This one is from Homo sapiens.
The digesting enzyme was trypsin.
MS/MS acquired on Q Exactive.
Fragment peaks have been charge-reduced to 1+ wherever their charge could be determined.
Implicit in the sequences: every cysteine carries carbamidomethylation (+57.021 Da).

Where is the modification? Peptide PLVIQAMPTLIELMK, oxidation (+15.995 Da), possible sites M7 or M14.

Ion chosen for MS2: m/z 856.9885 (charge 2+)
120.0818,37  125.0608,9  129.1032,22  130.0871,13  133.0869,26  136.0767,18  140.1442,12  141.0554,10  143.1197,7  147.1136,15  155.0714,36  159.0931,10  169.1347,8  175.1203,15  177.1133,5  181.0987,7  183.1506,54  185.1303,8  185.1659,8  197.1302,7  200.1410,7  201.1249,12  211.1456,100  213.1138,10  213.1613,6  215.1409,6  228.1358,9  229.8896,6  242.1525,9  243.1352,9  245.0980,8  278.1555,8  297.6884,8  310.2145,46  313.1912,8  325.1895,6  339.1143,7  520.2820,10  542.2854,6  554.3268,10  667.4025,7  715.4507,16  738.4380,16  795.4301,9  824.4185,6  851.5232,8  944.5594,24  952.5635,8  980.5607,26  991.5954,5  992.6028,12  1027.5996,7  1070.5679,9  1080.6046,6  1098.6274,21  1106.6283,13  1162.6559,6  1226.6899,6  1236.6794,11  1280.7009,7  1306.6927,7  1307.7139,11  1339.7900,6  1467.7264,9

The ions y2 at 278.1555, y4 at 520.2820 and y8 at 944.5594 fit M7 and not M14. The modification is assigned to M7: PLVIQAM[+15.9949]PTLIELMK.

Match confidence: very high, 99%
Peak annotations: 147.1136 (y1), 278.1555 (y2), 520.2820 (y4), 944.5594 (y8), 211.1456 (b2), 310.2145 (b3), 129.1032 (y1-H2O), 130.0871 (y1-NH3), 1098.6274 (y10-CH4SO), 1226.6899 (y11-CH4SO), 183.1506 (a2), 313.1912 (int(IQA)), 667.4025 (int(PTLIEL))